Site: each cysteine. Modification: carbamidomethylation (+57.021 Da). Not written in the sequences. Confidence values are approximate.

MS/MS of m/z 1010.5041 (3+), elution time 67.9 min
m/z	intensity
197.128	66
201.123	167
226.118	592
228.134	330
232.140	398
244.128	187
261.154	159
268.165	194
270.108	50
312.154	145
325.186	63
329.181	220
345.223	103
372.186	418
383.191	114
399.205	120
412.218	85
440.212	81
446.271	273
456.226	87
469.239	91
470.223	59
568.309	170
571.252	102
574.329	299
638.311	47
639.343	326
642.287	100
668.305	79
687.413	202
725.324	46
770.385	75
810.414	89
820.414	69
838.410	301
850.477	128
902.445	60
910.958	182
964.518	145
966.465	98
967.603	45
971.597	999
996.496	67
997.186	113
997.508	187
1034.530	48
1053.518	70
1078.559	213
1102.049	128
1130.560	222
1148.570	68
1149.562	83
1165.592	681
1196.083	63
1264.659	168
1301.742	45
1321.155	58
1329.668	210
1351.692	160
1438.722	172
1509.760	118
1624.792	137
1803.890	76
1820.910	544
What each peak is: 232.140 [y2 +GR], 345.223 [y3 +L], 446.271 [y4 +T], 574.329 [y5 +Q], 687.413 [y6 +I], 850.477 [y7 +Y], 964.518 [y8 +N], 1078.559 [y9 +N], 1165.592 [y10 +S], 1264.659 [y11 +V], 1351.692 [y12 +S], 1438.722 [y13 +S], 1509.760 [y14 +A], 1624.792 [y15 +D], 1820.910 [y17 +PV], 910.958 [y17++], 1053.518 [y20++ +DGL], 1102.049 [y21++ +P], 1130.560 [y22++ +G], 1196.083 [y23++ +M], 1329.668 [y26++ +PVA], 244.128 [b2 +[+43.0058]-TV], 372.186 [b3 +Q], 469.239 [b4 +P], 568.309 [b5 +V], 639.343 [b6 +A], 770.385 [b7 +M], 1148.570 [y10-NH3], 1803.890 [y17-NH3], 902.445 [y17-NH3++], 1321.155 [y26-NH3++], 226.118 [b2-H2O], 197.128 [PV internal], 228.134 [VQ internal], 268.165 [PVA internal], 270.108 [GPD internal], 312.154 [PVD internal], 325.186 [VQP internal], 383.191 [PDGL internal], 399.205 [PVAM internal], 456.226 [PVAMG internal], 470.223 [PVDAS internal]
ID: [+43.0058]-TVQPVAMGPDGLPVDASSVSNNYIQTLGR [99%]
Formula: C129H209N37O45S; Theoretical neutral mass: 3028.4924 Da; Error: -0.6 ppm; Taxon: Homo sapiens; Neutral mass: 3028.490 Da

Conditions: The sample analysed here came from Homo sapiens. The sample: strain: BT-474; material: cultured breast cancer cells; extract: full proteome, hydrophilic strong anion exchange fractionation; fraction: 8. Digestion enzyme: trypsin. Dissociation method: HCD.